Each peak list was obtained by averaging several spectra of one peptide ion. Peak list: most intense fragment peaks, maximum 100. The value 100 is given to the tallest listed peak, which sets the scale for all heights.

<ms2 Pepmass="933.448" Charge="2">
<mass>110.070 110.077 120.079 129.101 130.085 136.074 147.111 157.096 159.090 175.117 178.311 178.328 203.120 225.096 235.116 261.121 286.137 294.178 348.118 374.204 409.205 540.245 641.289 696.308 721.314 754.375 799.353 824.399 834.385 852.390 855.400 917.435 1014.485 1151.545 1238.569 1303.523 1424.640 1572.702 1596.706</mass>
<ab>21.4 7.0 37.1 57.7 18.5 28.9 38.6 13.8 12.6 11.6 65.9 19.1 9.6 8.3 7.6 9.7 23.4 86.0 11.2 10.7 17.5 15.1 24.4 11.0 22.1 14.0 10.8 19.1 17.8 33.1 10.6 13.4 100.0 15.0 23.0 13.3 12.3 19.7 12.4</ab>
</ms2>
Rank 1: GVLGDWSHPYLTMDFK, 0.99
Theoretical neutral mass: 1864.8818 Da
Bonds covered: 13 of 15
Protein match: Isoleucine--tRNA ligase (ileS, P00956)
Residues: 145-160
Species: Escherichia coli
What each peak is: 110.070 [H immonium], 120.079 [F immonium], 129.101 [a2], 130.085 [y1-17], 136.074 [Y immonium], 147.111 [y1], 157.096 [b2], 159.090 [W immonium], 225.096 [SH internal], 235.116 [HP internal], 261.121 [PY internal], 286.137 [LGD internal], 294.178 [y2], 348.118 [TMD internal], 374.204 [PYL internal], 409.205 [y3], 540.245 [y4], 641.289 [y5], 721.314 [PYLTMD internal], 754.375 [y6], 824.399 [a8], 834.385 [b8-18], 852.390 [b8], 855.400 [y14^2], 917.435 [y7], 1014.485 [y8], 1151.545 [y9], 1238.569 [y10], 1424.640 [y11], 1572.702 [b14], 1596.706 [y13]

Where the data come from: Sample source (organism): Escherichia coli. The technique used to fragment the peptides was HCD.